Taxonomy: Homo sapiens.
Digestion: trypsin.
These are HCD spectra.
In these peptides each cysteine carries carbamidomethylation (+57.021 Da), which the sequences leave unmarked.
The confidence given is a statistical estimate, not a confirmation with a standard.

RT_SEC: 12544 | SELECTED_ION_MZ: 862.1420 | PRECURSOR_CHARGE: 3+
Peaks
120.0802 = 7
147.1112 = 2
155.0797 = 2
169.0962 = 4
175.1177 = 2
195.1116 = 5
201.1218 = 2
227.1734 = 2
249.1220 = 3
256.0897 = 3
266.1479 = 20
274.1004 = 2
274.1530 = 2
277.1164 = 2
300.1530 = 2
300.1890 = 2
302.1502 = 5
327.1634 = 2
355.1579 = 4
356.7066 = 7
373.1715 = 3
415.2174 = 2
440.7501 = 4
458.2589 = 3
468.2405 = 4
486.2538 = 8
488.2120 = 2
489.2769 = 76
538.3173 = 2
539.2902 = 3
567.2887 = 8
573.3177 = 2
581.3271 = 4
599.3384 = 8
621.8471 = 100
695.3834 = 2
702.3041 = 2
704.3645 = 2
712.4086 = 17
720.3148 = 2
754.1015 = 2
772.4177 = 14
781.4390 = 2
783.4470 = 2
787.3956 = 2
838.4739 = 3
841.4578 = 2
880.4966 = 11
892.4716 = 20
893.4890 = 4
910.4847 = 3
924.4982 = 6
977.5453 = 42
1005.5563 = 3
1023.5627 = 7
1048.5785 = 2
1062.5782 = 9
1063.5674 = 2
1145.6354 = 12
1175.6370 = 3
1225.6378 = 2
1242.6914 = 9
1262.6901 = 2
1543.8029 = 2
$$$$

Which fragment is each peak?
| m/z | ion |
|---|---|
| 120.0802 | immonium F |
| 155.0797 | internal PG |
| 169.0962 | internal PA |
| 175.1177 | y1 |
| 195.1116 | internal PP |
| 201.1218 | internal TV |
| 227.1734 | internal LI |
| 256.0897 | b3-H2O |
| 266.1479 | internal PPA |
| 274.1004 | b3 |
| 300.1890 | internal SVL |
| 302.1502 | internal PGF |
| 355.1579 | b4-H2O |
| 356.7066 | y7++ |
| 373.1715 | b4 |
| 415.2174 | internal DSVL |
| 440.7501 | y9++ |
| 458.2589 | a5 |
| 468.2405 | b5-H2O |
| 486.2538 | b5 |
| 489.2769 | y10++ |
| 567.2887 | internal PGFPPA |
| 573.3177 | y12++ |
| 581.3271 | b6-H2O |
| 599.3384 | b6 |
| 621.8471 | y13++ |
| 695.3834 | y14++ |
| 712.4086 | y7 |
| 772.4177 | y16++ |
| 783.4470 | y8 |
| 841.4578 | b8 |
| 880.4966 | y9 |
| 924.4982 | b9-H2O |
| 977.5453 | y10 |
| 1023.5627 | b10-H2O |
| 1048.5785 | y11 |
| 1145.6354 | y12 |
| 1242.6914 | y13 |
| 1543.8029 | y16 |

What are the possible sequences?
ADSVLIIETVPGFPPAPPAPGAAQIR
Confidence: 99%

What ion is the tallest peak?
Assignment for m/z 621.8471: y13++, i.e. the last 13 residues (PPAPPAPGAAQIR), charge 2+.

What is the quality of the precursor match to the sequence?
The calculated m/z is 862.1426, so the error is -0.7 ppm.

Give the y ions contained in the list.
y1, y7, y8, y9, y10, y11, y12, y13, y14 and y16.

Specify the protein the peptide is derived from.
Taperin (TPRN, Q4KMQ1), residues 94 to 119.